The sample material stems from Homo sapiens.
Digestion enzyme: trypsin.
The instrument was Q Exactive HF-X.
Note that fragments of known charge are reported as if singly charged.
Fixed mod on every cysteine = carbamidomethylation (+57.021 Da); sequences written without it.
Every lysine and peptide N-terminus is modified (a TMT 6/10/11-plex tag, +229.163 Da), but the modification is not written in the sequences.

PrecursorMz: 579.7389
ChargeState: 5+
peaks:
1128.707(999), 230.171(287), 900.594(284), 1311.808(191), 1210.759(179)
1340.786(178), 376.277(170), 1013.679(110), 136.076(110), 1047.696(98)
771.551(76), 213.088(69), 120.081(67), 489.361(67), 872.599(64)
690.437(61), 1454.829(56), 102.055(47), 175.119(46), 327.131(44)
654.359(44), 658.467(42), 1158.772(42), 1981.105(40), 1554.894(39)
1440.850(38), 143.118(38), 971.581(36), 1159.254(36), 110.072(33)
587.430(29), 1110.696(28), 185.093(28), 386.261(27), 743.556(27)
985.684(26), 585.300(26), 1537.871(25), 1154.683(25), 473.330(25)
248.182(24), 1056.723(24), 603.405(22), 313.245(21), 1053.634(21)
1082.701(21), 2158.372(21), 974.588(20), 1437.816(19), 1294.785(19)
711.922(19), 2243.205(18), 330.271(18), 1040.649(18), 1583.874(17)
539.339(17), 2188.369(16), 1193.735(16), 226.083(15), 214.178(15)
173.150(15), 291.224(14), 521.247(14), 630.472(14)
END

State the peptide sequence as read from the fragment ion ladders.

With a charge of 5+, the precursor at m/z 579.7389 amounts to 2893.658 Da as a neutral molecule.

y fragments, read from the C-terminus, starting with one water and one proton (19.018):
y1 376.277: +357.259 = K(+229.16)
y2 489.361: +113.084 = L/I
y3 603.405: +114.044 = N
y4 690.437: +87.032 = S
y5 1047.696: +357.259 = K(+229.16)
y6 1210.759: +163.063 = Y
y7 1311.808: +101.049 = T
y8 1440.850: +129.042 = E
y9 1554.894: +114.044 = N
Subtract the last y ion from the whole peptide (MH+): 1339.77 = a gap that this step does not resolve

b ladder, read from the N-terminal end, beginning with a proton (1.007):
b1 587.430: +586.423 = K(+229.16) with the terminal +229.16
b2 658.467: +71.037 = A
b3 771.551: +113.084 = L/I
b4 900.594: +129.043 = E
b5 1013.679: +113.085 = L/I
b6 1128.707: +115.028 = D
b8 1340.786: +212.079 = a gap that could be D + P
b9 1454.829: +114.043 = N
b10 1583.874: +129.045 = E

Reading, N- to C-terminus: KALELD[gap 212.079]NETYKSNLK (unresolved stretches are given as masses). Any L could be I.

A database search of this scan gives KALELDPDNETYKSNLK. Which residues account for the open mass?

The gap of 212.079 is PD, calculated 212.080.
Peptide mass: 2893.657 Da (calculated).

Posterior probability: 99%
Identified fragments: 102.06 immonium E; 136.08 immonium Y; 185.09 internal DP-CO; 213.09 internal DP; 230.17 intact tag; 327.13 internal PDN; 376.28 y_1; 489.36 y_2; 587.43 b_1; 603.41 y_3; 630.47 a_2; 658.47 b_2; 690.44 y_4; 711.92 y_8-H2O(2+); 743.56 a_3; 771.55 b_3; 872.60 a_4; 900.59 b_4; 985.68 a_5; 1013.68 b_5; 1047.70 y_5; 1110.70 b_6-H2O; 1128.71 b_6; 1193.74 y_6-NH3; 1210.76 y_6; 1294.79 y_7-NH3; 1311.81 y_7; 1340.79 b_8; 1440.85 y_8; 1454.83 b_9; 1537.87 y_9-NH3; 1554.89 y_9; 1583.87 b_10